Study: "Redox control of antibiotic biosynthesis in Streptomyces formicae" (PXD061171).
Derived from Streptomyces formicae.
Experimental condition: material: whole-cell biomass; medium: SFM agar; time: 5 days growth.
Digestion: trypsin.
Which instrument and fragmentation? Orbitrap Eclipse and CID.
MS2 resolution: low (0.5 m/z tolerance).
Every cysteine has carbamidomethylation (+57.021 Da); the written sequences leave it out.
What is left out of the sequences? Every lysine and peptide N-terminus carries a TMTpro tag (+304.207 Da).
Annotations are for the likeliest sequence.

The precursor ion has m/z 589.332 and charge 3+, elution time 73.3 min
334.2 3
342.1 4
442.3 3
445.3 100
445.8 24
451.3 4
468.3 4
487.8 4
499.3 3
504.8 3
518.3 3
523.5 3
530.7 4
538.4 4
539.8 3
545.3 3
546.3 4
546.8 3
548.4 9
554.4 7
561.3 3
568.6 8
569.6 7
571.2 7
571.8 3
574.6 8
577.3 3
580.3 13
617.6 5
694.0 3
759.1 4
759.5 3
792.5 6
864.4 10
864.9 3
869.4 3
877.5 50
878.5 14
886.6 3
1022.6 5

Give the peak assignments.
451.3,y1
548.4,y2
792.5,y4
445.3,y5(2+)
538.4,y6(2+)
617.6,y8(2+)
877.5,b5
487.8,b6(2+)
878.5,b5 iso1

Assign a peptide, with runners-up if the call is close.
LDGTWPPM[Oxidation]PK
Match confidence: 99%

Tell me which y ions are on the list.
y1, y2, y4, y5, y6 and y8.